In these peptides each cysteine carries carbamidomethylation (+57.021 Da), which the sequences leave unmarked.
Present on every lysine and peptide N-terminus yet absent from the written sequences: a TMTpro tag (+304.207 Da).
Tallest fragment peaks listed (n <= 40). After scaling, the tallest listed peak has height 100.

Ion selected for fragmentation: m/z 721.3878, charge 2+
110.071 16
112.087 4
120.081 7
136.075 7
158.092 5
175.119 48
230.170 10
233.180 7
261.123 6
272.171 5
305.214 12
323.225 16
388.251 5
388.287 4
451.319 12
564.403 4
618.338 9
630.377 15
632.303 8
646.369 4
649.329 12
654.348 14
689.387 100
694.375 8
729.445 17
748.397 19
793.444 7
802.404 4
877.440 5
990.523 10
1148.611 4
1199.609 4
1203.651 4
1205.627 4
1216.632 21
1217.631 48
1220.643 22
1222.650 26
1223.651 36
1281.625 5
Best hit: M(+15.99)LEVPYVDR - 0.99
Modifications: oxidation on M1; Precursor error: +0.2 ppm; Share of listed intensity explained: 49%; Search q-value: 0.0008; Protein match: Coagulation factor X (F10, P00742); Residues: 379-387; Stretches of unproven order: P5-D8
Peak labels: 689.39 = precursor-CH4SO^2; 175.12 = y(1); 748.40 = y(6); 729.45 = b(4)-CH4SO; 630.38 = b(3)-CH4SO; 649.33 = y(5); 305.21 = whole tag; 990.52 = y(8); 694.38 = b(3); 632.30 = y(5)-NH3; 793.44 = b(4); 136.08 = immonium Y; 877.44 = y(7); 158.09 = y(1)-NH3; 1203.65 = b(8)-CH4SO; 112.09 = immonium R-NH3

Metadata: The sample analysed here came from Homo sapiens. The peptides come from proteins digested with trypsin. The mass spectrometer used was Orbitrap Exploris 480, with HCD as the fragmentation method.